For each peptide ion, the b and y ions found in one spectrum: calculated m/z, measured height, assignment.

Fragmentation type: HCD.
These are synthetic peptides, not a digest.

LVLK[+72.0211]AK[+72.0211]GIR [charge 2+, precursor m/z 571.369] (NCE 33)
175.119 12 y1
213.160 31 b2
288.203 2 y2
308.692 1 y5++
326.244 2 b3
345.224 13 y3
408.751 8 y6++
465.293 16 y7++
484.313 1 b8++
514.827 1 y8++
526.360 1 b4
545.341 15 y4
597.397 1 b5
616.378 63 y5
797.513 1 b6
816.494 54 y6
854.535 1 b7
929.578 100 y7
1028.646 8 y8

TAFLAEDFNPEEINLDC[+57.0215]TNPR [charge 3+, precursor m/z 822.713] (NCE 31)
173.092 32 b2
175.119 100 y1
272.172 11 y2
320.160 28 b3
386.215 7 y3
433.245 13 b4
487.262 3 y4
504.282 10 b5
647.293 22 y5
729.338 12 y12++
748.351 4 b7
762.320 42 y6
875.404 32 y7
895.420 4 b8
917.407 5 y15++
989.447 42 y8
1009.463 10 b9
1102.531 19 y9
1231.574 9 y10
1364.600 3 b12
1457.669 3 y12

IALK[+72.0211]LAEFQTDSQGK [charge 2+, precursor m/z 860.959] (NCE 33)
147.113 6 y1
185.128 33 b2
204.134 11 y2
298.213 16 b3
332.193 6 y3
419.225 24 y4
498.329 42 b4
534.252 14 y5
611.413 4 b5
635.299 27 y6
682.450 4 b6
712.357 3 y12++
763.358 14 y7
811.492 2 b7
910.427 41 y8
1039.469 39 y9
1110.506 100 y10
1223.590 88 y11
1423.706 25 y12
1536.790 6 y13

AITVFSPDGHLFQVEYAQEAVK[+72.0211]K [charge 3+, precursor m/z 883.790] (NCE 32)
147.113 23 y1
185.128 100 b2
286.176 80 b3
347.229 82 y2
385.245 27 b4
387.721 3 y6++
423.240 2 y7++
446.297 23 y3
504.772 14 y8++
517.334 26 y4
532.313 1 b5
619.345 3 b6
643.332 2 b12++
646.377 23 y5
682.856 2 y11++
707.362 5 b13++
774.436 27 y6
821.417 2 b15++
845.473 34 y7
881.462 3 y14++
909.973 3 y15++
1008.536 31 y8
1016.013 50 y17++
1025.505 3 b10
1059.529 45 y18++
1102.537 5 b20++
1133.063 41 y19++
1137.579 22 y9
1138.589 20 b11
1182.597 7 y20++
1233.121 23 y21++
1236.647 15 y10
1285.658 1 b12
1289.663 3 y22++
1364.706 16 y11
1413.716 7 b13
1511.774 12 y12
1512.785 15 b14
1624.858 8 y13
1804.891 1 b16

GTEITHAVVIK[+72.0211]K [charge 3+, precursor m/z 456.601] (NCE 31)
147.113 41 y1
159.076 88 b2
280.194 4 y4++
288.119 8 b3
347.229 76 y2
405.211 4 b8++
433.777 78 y7++
460.313 45 y3
484.300 56 y8++
540.842 47 y9++
559.381 52 y4
605.364 100 y10++
658.450 36 y5
710.347 7 b7
729.487 59 y6
809.415 1 b8
866.546 8 y7
908.484 2 b9
967.594 14 y8
1080.678 1 y9

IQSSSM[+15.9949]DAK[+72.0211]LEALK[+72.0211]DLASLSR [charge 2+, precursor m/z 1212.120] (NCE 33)
175.119 36 y1
242.150 44 b2
262.151 25 y2
329.182 11 b3
375.235 11 y3
462.267 38 y4
533.304 30 y5
575.276 5 b10++
646.388 59 y6
761.415 49 y7
765.308 9 b7
836.345 8 b8
961.531 58 y8
1036.462 5 b9
1074.615 47 y9
1145.652 77 y10
1274.695 86 y11
1387.779 100 y12
1587.895 45 y13
1658.932 22 y14
1773.959 18 y15

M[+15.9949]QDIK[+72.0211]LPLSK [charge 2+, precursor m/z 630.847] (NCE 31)
147.113 41 y1
234.145 44 y2
276.101 21 b2
347.229 13 y3
379.245 4 y6++
391.128 48 b3
409.210 2 b6++
435.787 1 y7++
444.282 100 y4
457.736 1 b7++
504.212 10 b4
557.329 2 y9++
557.366 29 y5
557.794 1 b9++
704.328 7 b5
757.482 59 y6
817.412 6 b6
870.566 19 y7
914.465 2 b7
985.593 29 y8
1113.651 3 y9

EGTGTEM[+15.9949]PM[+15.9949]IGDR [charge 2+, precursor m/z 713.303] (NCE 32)
175.119 27 y1
187.071 12 b2
288.119 6 b3
290.146 6 y2
345.140 2 b4
347.167 51 y3
352.673 10 y6++
426.191 4 y7++
446.188 2 b5
460.251 14 y4
490.712 1 y8++
541.236 3 y9++
569.747 1 y10++
607.287 4 y5
620.271 3 y11++
648.782 1 y12++
704.340 100 y6
722.266 3 b7
851.375 24 y7
980.418 22 y8
1079.438 1 b10
1081.465 8 y9
1136.460 1 b11
1138.487 9 y10
1239.534 1 y11
1296.556 1 y12

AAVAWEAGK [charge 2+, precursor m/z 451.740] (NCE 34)
143.081 43 b2
147.113 20 y1
204.134 26 y2
242.150 29 b3
275.171 75 y3
295.650 2 y5++
313.187 4 b4
331.169 1 y6++
380.703 2 y7++
404.214 40 y4
416.222 6 y8++
590.293 69 y5
661.330 100 y6
760.399 35 y7
831.436 7 y8

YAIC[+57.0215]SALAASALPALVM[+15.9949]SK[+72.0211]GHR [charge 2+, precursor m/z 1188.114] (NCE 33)
175.119 10 y1
235.108 21 b2
312.178 4 y2
348.192 12 b3
369.199 7 y3
569.315 5 y4
656.347 9 y5
803.383 9 y6
902.451 7 y7
1015.535 6 y8
1086.572 4 y9
1183.625 100 y10
1296.709 23 y11
1367.746 16 y12
1454.778 31 y13
1525.816 35 y14
1572.845 3 b16
1596.853 25 y15
1709.937 9 y16
1780.974 3 y17
1868.006 2 y18

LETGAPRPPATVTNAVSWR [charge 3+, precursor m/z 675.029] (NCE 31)
175.119 21 y1
243.134 100 b2
344.182 6 b3
361.198 1 y2
363.201 1 b7++
448.230 7 y3
517.275 4 y9++
546.296 2 b11++
547.299 9 y4
569.293 1 b6
601.320 1 y11++
618.336 9 y5
646.354 1 b13++
649.846 3 y12++
703.375 1 b14++
725.394 1 b7
727.897 2 y13++
732.379 9 y6
738.894 1 b15++
776.423 17 y14++
811.942 3 y15++
822.447 1 b8
831.944 3 b17++
833.426 16 y7
840.452 24 y16++
890.976 83 y17++
932.495 4 y8
955.498 15 y18++
1033.542 2 y9
1091.584 1 b11
1104.580 1 y10
1201.632 1 y11
1298.685 9 y12
1405.743 1 b14

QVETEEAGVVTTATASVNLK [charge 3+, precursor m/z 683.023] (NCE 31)
147.113 100 y1
228.134 29 b2
260.197 39 y2
374.240 17 y3
458.225 59 b4
473.308 13 y4
560.340 76 y5
631.377 63 y6
666.380 19 y14++
716.310 56 b6
732.425 68 y7
803.462 94 y8
844.368 50 b8
904.510 30 y9
943.437 23 b9
1416.685 13 b14